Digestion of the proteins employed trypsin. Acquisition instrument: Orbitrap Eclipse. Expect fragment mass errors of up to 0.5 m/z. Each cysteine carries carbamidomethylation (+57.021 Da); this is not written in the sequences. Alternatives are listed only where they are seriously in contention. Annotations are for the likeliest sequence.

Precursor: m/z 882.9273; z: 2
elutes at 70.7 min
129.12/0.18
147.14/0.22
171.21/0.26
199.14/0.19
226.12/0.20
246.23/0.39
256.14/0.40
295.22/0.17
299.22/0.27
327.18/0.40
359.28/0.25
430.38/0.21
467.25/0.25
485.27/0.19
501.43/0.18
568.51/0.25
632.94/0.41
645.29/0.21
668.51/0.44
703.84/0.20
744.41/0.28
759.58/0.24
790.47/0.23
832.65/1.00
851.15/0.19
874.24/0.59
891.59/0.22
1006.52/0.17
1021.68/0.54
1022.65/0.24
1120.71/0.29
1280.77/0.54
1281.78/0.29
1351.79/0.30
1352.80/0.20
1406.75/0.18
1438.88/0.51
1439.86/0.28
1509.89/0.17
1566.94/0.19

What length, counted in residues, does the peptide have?
Length: 17 residues.

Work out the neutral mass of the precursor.
1763.840 Da, found by subtracting 1.00728 from the m/z and multiplying the difference by 2.

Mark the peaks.
* 147.14 = y1
* 246.23 = y2
* 359.28 = y3
* 430.38 = y4
* 501.43 = y5
* 759.58 = y7
* 1021.68 = y9
* 1120.71 = y10
* 1280.77 = y11
* 1351.79 = y12
* 1438.88 = y13
* 1509.89 = y14
* 1566.94 = y15
* 832.65 = y16(2+)
* 199.14 = b2
* 256.14 = b3
* 327.18 = b4
* 485.27 = b6
* 645.29 = b7
* 744.41 = b8
* 891.59 = b9
* 1006.52 = b10
* 1406.75 = b14
* 129.12 = y1-H2O
* 467.25 = b6-H2O
* 171.21 = a2
* 299.22 = a4
* 874.24 = precursor-H2O(2+)
* 1022.65 = y9 isotope
* 1281.78 = y11 isotope
* 1352.80 = y12 isotope
* 1439.86 = y13 isotope

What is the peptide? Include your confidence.
TPGASACVFDEEAALVK
ID confidence: 0.99